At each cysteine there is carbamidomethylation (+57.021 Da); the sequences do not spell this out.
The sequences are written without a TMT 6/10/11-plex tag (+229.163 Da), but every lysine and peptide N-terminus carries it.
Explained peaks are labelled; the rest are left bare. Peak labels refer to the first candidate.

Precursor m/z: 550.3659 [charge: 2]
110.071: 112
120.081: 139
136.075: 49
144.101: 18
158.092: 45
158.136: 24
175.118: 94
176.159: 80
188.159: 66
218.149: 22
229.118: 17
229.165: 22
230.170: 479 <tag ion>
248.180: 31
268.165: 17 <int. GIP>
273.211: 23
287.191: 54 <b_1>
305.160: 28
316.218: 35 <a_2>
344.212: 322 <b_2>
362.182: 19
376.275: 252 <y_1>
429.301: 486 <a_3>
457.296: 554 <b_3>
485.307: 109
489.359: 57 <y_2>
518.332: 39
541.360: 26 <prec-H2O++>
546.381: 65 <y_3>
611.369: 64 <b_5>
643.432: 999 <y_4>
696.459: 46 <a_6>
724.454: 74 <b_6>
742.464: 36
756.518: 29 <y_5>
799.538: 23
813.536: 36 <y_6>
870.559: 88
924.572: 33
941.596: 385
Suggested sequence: GGIPGLK (0.99)
Mods: only the fixed ones
Molecular formula: C45[13C]8H92N10[15N]2O12
Calculated monoisotopic mass: 1098.7167 Da
Precursor error: +0.5 ppm
Source protein: Uncharacterized protein (NEMVEDRAFT_v1g204742, A7S046)
Location: 1002-1008
Taxon: Nematostella vectensis
Observed mass: 1098.717 Da

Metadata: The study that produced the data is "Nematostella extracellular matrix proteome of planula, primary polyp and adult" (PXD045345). Species sampled: Nematostella vectensis. Sample details: material: decellularized mesoglea (extracellular matrix). The protease used was trypsin. Instrument of acquisition: Q Exactive.